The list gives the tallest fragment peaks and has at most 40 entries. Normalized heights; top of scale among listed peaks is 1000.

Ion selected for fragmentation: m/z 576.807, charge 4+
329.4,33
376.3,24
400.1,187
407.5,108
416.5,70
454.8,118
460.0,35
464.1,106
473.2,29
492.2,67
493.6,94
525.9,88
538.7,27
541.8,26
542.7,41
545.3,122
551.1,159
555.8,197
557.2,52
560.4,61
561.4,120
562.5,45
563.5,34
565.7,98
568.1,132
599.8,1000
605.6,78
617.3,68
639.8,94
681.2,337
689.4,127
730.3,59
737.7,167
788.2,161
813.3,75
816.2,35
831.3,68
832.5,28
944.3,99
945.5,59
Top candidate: (tmt)-EEEITLYPDK(tmt)HGC(cam)VR
P(correct): 99%
Share of listed intensity explained: 55% | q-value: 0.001 | Order not fixed by the main ion series: E1-E3, D9-R15
Matched peaks:
y8+++: 400.1
b7-H2O++: 545.3
y7++: 551.1
y8++: 599.8
b3: 617.3
y9++: 681.2
b4: 730.3
y10++: 737.7
y11++: 788.2
b5-H2O: 813.3
b5: 831.3
b6: 944.3

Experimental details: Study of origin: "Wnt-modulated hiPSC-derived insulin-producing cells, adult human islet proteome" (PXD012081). The sample material stems from Homo sapiens. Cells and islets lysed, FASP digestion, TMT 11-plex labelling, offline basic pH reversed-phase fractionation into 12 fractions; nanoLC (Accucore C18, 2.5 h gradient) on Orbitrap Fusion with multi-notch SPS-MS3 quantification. Proteins were digested with trypsin. Instrument = Orbitrap Fusion; fragmentation = CID. Fragment m/z values are accurate only to about 0.5.